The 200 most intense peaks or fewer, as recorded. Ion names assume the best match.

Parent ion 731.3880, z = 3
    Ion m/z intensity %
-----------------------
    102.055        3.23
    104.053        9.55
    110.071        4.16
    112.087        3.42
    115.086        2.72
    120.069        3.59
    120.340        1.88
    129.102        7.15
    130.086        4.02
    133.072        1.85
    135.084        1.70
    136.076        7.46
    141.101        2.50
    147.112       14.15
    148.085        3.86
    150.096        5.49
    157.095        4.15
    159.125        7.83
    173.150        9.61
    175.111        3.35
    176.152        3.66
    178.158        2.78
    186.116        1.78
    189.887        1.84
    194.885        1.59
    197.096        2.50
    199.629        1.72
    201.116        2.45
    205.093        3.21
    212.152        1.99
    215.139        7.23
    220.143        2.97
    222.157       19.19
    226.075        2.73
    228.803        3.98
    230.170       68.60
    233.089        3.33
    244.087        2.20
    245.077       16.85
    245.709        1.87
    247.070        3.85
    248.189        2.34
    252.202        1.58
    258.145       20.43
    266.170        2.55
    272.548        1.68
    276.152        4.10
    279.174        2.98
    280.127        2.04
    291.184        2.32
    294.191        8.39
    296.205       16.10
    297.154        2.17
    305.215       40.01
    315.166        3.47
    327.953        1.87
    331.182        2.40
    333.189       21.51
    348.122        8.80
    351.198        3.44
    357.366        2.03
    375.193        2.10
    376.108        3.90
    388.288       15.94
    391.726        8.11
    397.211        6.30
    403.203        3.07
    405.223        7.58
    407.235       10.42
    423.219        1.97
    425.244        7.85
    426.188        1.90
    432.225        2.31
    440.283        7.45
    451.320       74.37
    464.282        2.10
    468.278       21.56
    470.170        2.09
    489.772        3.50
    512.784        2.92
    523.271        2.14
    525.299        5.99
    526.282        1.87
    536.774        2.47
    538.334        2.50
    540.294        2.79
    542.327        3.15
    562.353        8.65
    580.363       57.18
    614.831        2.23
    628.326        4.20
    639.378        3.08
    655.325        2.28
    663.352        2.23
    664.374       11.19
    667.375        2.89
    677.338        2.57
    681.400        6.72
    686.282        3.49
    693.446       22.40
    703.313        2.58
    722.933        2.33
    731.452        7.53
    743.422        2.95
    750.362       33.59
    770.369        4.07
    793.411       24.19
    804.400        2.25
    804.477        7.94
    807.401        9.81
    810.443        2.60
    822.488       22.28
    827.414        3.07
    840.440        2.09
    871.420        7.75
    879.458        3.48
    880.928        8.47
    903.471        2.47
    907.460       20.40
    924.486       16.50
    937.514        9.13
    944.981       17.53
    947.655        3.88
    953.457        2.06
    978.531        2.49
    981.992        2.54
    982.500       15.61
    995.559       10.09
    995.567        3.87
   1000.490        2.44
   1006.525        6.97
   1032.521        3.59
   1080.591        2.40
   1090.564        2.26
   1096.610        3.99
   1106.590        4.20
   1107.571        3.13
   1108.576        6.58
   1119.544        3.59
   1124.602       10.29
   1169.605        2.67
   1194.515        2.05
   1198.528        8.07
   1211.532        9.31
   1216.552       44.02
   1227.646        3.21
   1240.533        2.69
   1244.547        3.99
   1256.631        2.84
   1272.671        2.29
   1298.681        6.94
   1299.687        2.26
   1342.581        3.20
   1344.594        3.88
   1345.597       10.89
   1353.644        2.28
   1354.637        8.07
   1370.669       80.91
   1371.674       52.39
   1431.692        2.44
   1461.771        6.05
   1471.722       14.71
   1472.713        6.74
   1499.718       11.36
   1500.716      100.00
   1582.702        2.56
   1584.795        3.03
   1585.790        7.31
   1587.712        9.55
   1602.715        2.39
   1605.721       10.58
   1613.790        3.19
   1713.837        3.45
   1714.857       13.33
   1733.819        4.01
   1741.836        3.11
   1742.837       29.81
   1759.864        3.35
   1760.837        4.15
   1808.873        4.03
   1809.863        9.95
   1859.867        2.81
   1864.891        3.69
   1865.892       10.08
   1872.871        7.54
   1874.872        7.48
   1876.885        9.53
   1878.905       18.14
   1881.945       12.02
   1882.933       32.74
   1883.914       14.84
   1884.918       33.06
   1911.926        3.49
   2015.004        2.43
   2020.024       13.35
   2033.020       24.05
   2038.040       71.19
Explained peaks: y1 +K(+304.21) (451.320); y2 +E (580.363); y3 +I (693.446); y4 +E (822.488); y5 +D (937.514); y7 +TM (1169.605); b1 +(+304.21)-Y (468.278); b2 +G (525.299); b3 +R (681.400); b4 +E (810.443); b5 +N (924.486); b7 +VT (1124.602); b8++ +M (628.326); b9 +D (1370.669); b10 +E (1499.718); b10++ (750.362); b12 +IE (1741.836); b12++ (871.420); y2-H2O (562.353); y4-H2O (804.477); b3-NH3 (664.374); b4-NH3 (793.411); b4-NH3++ (397.211); b5-NH3 (907.460); b6-NH3 (1006.525); b7-H2O (1106.590); b7-NH3 (1107.571); b9-NH3 (1353.644); a1 (440.283); a7 (1096.610); a10 (1471.722); a12 (1713.837); NVT-H2O internal (297.154); NVT internal (315.166); TMD internal (348.122); immonium E (102.055); immonium M (104.053); immonium R-NH3 (112.087); immonium Y (136.076); intact tag (305.215); b9 13C (1371.674); a10 13C (1472.713)
Leading candidate: (+304.21)-YGRENVTMDEIEK(+304.21) (0.99)
Theoretical neutral mass: 2191.1440 Da
Precursor mass error: -0.8 ppm
Backbone bonds with an ion: 12 of 12
From protein: ATP-dependent translocase ABCB1 (ABCB1, P08183)
Protein positions: 490-502
Organism: Homo sapiens
Observed mass: 2191.142 Da
Residues the ladder does not order: none

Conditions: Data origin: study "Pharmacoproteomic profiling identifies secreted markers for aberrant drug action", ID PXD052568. The specimen is from Homo sapiens. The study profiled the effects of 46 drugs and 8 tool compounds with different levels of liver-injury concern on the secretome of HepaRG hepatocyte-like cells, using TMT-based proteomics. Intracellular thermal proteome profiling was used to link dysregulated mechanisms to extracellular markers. Conditions of this sample: strain: HepaRG. Digested with trypsin.